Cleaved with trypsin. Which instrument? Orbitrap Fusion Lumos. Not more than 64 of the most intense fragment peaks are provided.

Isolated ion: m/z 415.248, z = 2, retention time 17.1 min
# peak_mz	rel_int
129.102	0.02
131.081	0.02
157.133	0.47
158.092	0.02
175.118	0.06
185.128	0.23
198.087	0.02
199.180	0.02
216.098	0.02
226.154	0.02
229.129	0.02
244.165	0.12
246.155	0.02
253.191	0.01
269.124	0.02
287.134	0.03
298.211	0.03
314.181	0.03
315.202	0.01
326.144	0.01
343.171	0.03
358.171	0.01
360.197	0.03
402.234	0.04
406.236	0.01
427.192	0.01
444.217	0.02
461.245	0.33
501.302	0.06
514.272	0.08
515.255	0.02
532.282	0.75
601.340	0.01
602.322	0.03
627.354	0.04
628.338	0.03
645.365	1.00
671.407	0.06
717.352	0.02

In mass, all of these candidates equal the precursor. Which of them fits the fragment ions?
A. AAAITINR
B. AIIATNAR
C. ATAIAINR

(B)
The b and y ion matches total 1 for A, 8 for B and 1 for C.

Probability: 99%
Annotation: {"a2": 157.133, "y1-NH3": 158.092, "y1": 175.118, "b2": 185.128, "int. TN-H2O": 198.087, "int. TN": 216.098, "y2-NH3": 229.129, "y2": 246.155, "int. ATN-H2O": 269.124, "int. ATN": 287.134, "b3": 298.211, "y6-H2O++": 314.181, "y3-NH3": 343.171, "int. ATNA": 358.171, "y3": 360.197, "y4-NH3": 444.217, "y4": 461.245, "y5-H2O": 514.272, "y5-NH3": 515.255, "y5": 532.282, "y6-H2O": 627.354, "y6-NH3": 628.338, "y6": 645.365}